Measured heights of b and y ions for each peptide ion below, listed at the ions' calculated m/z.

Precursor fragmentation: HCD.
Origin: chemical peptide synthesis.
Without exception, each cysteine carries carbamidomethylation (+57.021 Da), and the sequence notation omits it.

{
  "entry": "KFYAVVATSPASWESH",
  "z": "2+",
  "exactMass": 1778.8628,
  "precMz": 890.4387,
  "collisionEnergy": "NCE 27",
  "Mz": [156.08, 243.11, 276.17, 372.15, 439.23, 510.27, 558.23, 609.34, 645.26, 708.41, 716.30, 752.86, 769.39, 779.45, 813.35, 826.39, 880.49, 900.38, 967.52, 1001.43, 1072.47, 1135.61, 1171.54, 1222.65, 1270.61, 1341.64, 1408.73, 1504.71, 1537.77],
  "rel": [565, 566, 198, 239, 236, 331, 209, 942, 184, 755, 40, 18, 13, 441, 835, 26, 290, 600, 245, 625, 1000, 57, 855, 54, 246, 134, 25, 44, 16],
  "label": ["y1", "y2", "b2", "y3", "b3", "b4", "y4", "b5", "y5", "b6", "y6", "y14 2+", "b14 2+", "b7", "y7", "y15 2+", "b8", "y8", "b9", "y9", "y10", "b11", "y11", "b12", "y12", "y13", "b13", "y14", "b14"]
}

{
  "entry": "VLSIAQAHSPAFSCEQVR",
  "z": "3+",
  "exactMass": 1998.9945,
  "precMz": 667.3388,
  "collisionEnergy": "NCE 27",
  "Mz": [175.12, 213.16, 300.19, 389.68, 402.25, 463.21, 531.29, 547.26, 590.77, 659.30, 691.32, 694.82, 758.85, 778.35, 794.37, 850.91, 894.43, 925.42, 950.97, 1093.51, 1180.54, 1317.60],
  "rel": [46, 219, 49, 21, 13, 16, 29, 36, 20, 119, 44, 44, 33, 72, 209, 85, 1000, 34, 131, 113, 48, 25],
  "label": ["y1", "b2", "b3", "y6 2+", "y3", "y7 2+", "y4", "y9 2+", "y10 2+", "y11 2+", "y5", "y12 2+", "y13 2+", "y6", "y14 2+", "y15 2+", "y16 2+", "y7", "y17 2+", "y9", "y10", "y11"]
}

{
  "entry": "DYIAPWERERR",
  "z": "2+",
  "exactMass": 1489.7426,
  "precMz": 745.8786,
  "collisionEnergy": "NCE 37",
  "Mz": [175.12, 279.10, 331.22, 392.18, 460.26, 463.22, 514.77, 550.29, 560.27, 606.83, 616.36, 688.37, 745.41, 1028.54, 1031.49, 1099.58, 1160.54, 1316.64],
  "rel": [1000, 514, 89, 197, 32, 41, 49, 34, 9, 15, 26, 297, 37, 19, 33, 15, 65, 55],
  "label": ["y1", "b2", "y2", "b3", "y3", "b4", "y7 2+", "y8 2+", "b5", "y9 2+", "y4", "y10 2+", "y5", "y7", "b8", "y8", "b9", "b10"]
}

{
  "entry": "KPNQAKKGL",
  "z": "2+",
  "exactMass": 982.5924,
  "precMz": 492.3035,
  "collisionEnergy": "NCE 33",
  "Mz": [132.10, 226.15, 426.76, 428.26, 758.45, 855.50],
  "rel": [41, 129, 73, 494, 467, 1000],
  "label": ["y1", "b2", "b8 2+", "y8 2+", "y7", "y8"]
}

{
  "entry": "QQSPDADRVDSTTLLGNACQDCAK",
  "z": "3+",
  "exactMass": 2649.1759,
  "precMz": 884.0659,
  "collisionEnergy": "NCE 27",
  "Mz": [147.11, 218.15, 257.12, 344.16, 378.18, 493.21, 512.20, 568.74, 621.27, 625.29, 701.32, 757.86, 781.30, 814.40, 842.91, 852.33, 954.95, 966.38, 1023.40, 1047.98, 1136.48, 1154.02, 1197.54, 1249.57, 1514.71],
  "rel": [36, 20, 130, 82, 76, 62, 33, 120, 85, 27, 70, 110, 234, 36, 27, 195, 59, 204, 1000, 66, 410, 282, 470, 96, 30],
  "label": ["y1", "y2", "b2", "b3", "y3", "y4", "y9 2+", "y10 2+", "y5", "y11 2+", "b13 2+", "b14 2+", "y6", "b15 2+", "b16 2+", "y7", "y17 2+", "y8", "y9", "y19 2+", "y10", "y21 2+", "y22 2+", "y11", "b14"]
}

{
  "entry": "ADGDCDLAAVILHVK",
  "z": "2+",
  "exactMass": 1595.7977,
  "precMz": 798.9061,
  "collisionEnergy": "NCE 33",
  "Mz": [147.11, 187.07, 244.09, 246.18, 359.12, 383.24, 482.32, 496.32, 519.15, 609.41, 619.85, 634.18, 677.36, 705.87, 708.48, 747.26, 763.39, 779.51, 818.30, 850.55, 889.34, 963.63, 988.40, 1078.66, 1101.49, 1214.57, 1238.69, 1351.63, 1353.72, 1410.74, 1450.70],
  "rel": [168, 269, 146, 209, 301, 711, 13, 512, 99, 541, 92, 224, 26, 85, 422, 143, 37, 809, 120, 1000, 88, 380, 60, 325, 30, 19, 193, 31, 27, 39, 23],
  "label": ["y1", "b2", "b3", "y2", "b4", "y3", "y9 2+", "y4", "b5", "y5", "y11 2+", "b6", "y12 2+", "y13 2+", "y6", "b7", "y14 2+", "y7", "b8", "y8", "b9", "y9", "b10", "y10", "b11", "b12", "y11", "b13", "y12", "y13", "b14"]
}

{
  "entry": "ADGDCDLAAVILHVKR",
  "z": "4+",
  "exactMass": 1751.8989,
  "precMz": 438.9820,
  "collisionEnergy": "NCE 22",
  "Mz": [175.12, 187.07, 244.09, 270.17, 288.86, 303.21, 312.54, 326.72, 336.22, 359.12, 373.92, 383.26, 402.28, 432.79, 465.60, 468.31, 503.83, 519.15, 522.95, 539.34, 560.37, 561.29, 617.89, 634.18, 652.43, 697.90, 747.26, 765.51, 818.30, 864.58, 889.34],
  "rel": [25, 56, 2, 18, 19, 8, 46, 49, 68, 31, 17, 214, 21, 356, 48, 904, 1000, 30, 58, 71, 104, 33, 51, 458, 68, 52, 166, 39, 50, 2, 13],
  "label": ["y1", "b2", "b3", "y4 2+", "y7 3+", "y2", "y8 3+", "y5 2+", "y9 3+", "b4", "y10 3+", "y6 2+", "y3", "y7 2+", "y12 3+", "y8 2+", "y9 2+", "b5", "y14 3+", "y4", "y10 2+", "y15 3+", "y11 2+", "b6", "y5", "y12 2+", "b7", "y6", "b8", "y7", "b9"]
}

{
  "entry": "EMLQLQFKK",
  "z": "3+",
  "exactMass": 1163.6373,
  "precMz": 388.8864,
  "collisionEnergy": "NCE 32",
  "Mz": [147.11, 211.64, 261.09, 275.21, 275.67, 332.21, 374.17, 396.24, 422.28, 452.78, 502.23, 518.30, 550.33, 615.32, 663.42, 791.48, 904.56],
  "rel": [1000, 38, 86, 521, 41, 240, 27, 148, 823, 243, 7, 34, 415, 8, 875, 257, 36],
  "label": ["y1", "y3 2+", "b2", "y2", "y4 2+", "y5 2+", "b3", "y6 2+", "y3", "y7 2+", "b4", "y8 2+", "y4", "b5", "y5", "y6", "y7"]
}

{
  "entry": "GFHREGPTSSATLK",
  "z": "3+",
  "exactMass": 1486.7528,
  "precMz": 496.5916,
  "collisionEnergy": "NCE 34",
  "Mz": [147.11, 205.10, 249.63, 260.20, 314.15, 342.16, 342.66, 361.24, 391.19, 402.73, 432.28, 441.71, 485.23, 498.26, 519.31, 528.75, 564.27, 573.81, 606.35, 614.79, 627.30, 642.34, 671.33, 684.32, 707.39, 804.45, 861.47, 882.42, 990.51, 1056.49, 1127.52, 1228.57],
  "rel": [722, 87, 70, 229, 96, 108, 209, 121, 125, 95, 85, 156, 236, 73, 165, 237, 260, 355, 179, 163, 60, 1000, 42, 240, 189, 29, 28, 19, 19, 20, 40, 33],
  "label": ["y1", "b2", "b4 2+", "y2", "b5 2+", "b3", "b6 2+", "y3", "b7 2+", "y8 2+", "y4", "b8 2+", "b9 2+", "b4", "y5", "b10 2+", "b11 2+", "y11 2+", "y6", "b12 2+", "b5", "y12 2+", "b13 2+", "b6", "y7", "y8", "y9", "b8", "y10", "b10", "b11", "b12"]
}

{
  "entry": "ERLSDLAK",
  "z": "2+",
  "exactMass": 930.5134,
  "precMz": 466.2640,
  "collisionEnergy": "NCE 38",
  "Mz": [147.11, 218.15, 286.15, 331.23, 401.74, 601.29, 714.38, 785.42],
  "rel": [561, 155, 38, 63, 44, 1000, 335, 175],
  "label": ["y1", "y2", "b2", "y3", "y7 2+", "b5", "b6", "b7"]
}

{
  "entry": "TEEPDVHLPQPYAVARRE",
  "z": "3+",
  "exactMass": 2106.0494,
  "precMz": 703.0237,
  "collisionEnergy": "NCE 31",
  "Mz": [231.10, 304.16, 360.14, 481.26, 545.29, 572.22, 593.82, 650.36, 671.29, 701.41, 703.83, 718.89, 768.43, 808.35, 825.94, 874.47, 921.43, 938.99, 961.52, 1003.51, 1186.63],
  "rel": [514, 14, 123, 37, 24, 16, 884, 437, 33, 9, 6, 602, 395, 42, 148, 1000, 37, 184, 30, 26, 57],
  "label": ["b2", "y2", "b3", "y8 2+", "y9 2+", "b5", "y10 2+", "y11 2+", "b6", "y6", "b12 2+", "y12 2+", "y13 2+", "b7", "y14 2+", "y15 2+", "b8", "y16 2+", "y8", "y17 2+", "y10"]
}

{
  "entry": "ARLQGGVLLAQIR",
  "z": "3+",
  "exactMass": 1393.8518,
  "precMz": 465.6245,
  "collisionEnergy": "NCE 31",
  "Mz": [175.12, 288.20, 292.17, 300.70, 341.70, 357.24, 398.25, 416.26, 469.29, 487.30, 526.31, 554.34, 583.33, 600.38, 682.40, 713.47, 795.48],
  "rel": [124, 70, 35, 18, 17, 10, 42, 194, 37, 1000, 13, 9, 431, 854, 864, 333, 444],
  "label": ["y1", "y2", "b6 2+", "y5 2+", "b7 2+", "y6 2+", "b8 2+", "y3", "b4", "y4", "b5", "b11 2+", "b6", "y5", "b7", "y6", "b8"]
}

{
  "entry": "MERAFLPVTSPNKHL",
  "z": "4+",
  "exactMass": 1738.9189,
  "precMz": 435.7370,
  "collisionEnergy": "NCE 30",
  "Mz": [132.10, 261.09, 269.16, 304.68, 318.15, 331.52, 348.20, 374.69, 397.26, 398.72, 417.19, 423.22, 448.25, 488.23, 496.78, 511.30, 536.97, 553.32, 608.35, 635.30, 695.38, 748.38, 796.43, 895.50],
  "rel": [160, 13, 298, 54, 73, 355, 70, 39, 47, 94, 82, 67, 115, 138, 696, 52, 35, 25, 280, 1000, 172, 279, 437, 94],
  "label": ["y1", "b2", "y2", "y5 2+", "b5 2+", "y9 3+", "y6 2+", "b6 2+", "y3", "y7 2+", "b3", "b7 2+", "y8 2+", "b4", "y9 2+", "y4", "y14 3+", "y10 2+", "y5", "b5", "y6", "b6", "y7", "y8"]
}

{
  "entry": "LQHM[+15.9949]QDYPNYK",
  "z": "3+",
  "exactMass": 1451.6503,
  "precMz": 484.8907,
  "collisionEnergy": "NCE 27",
  "Mz": [147.11, 242.15, 261.14, 263.63, 310.18, 327.66, 342.67, 379.21, 385.17, 424.22, 466.70, 515.23, 521.27, 526.24, 537.73, 572.25, 606.26, 653.78, 654.30, 670.29, 684.34, 769.33, 799.36, 927.42, 932.39, 1074.46, 1143.49],
  "rel": [64, 36, 148, 19, 134, 47, 29, 86, 402, 88, 43, 13, 1000, 28, 38, 12, 219, 36, 35, 121, 264, 196, 154, 40, 57, 37, 9],
  "label": ["y1", "b2", "y4 2+", "b4 2+", "y2", "b5 2+", "y5 2+", "b3", "b6 2+", "y3", "b7 2+", "b8 2+", "y4", "b4", "y8 2+", "b9 2+", "y9 2+", "b10 2+", "b5", "y10 2+", "y5", "b6", "y6", "y7", "b7", "y8", "b9"]
}